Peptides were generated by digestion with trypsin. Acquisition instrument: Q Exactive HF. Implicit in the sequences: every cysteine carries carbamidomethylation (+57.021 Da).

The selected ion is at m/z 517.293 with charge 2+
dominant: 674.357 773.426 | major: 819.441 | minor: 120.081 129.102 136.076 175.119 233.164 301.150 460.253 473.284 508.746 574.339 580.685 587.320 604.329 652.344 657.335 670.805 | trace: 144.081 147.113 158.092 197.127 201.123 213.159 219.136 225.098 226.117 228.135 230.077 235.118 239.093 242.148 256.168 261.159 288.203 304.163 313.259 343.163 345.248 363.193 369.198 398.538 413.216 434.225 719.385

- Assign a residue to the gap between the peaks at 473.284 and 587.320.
  The residue mass of asparagine (N) is 114.043, which matches the gap of 114.036.

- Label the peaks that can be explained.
  y1 175.119 | y4 473.284 | y5 587.320 | y6 674.357 | y7 773.426 | b2 261.159 | y1-NH3 158.092 | y6-NH3 657.335 | a2 233.164 | internal NL 228.135 | internal VSN 301.150 | internal NLNA 413.216 | imm F 120.081

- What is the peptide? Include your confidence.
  {"LFVSNLNAR": "99%"}

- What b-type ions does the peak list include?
  b2.

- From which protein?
  Bystin (CHLRE_01g063267v5, A0A2K3E8G9), residues 280 to 288.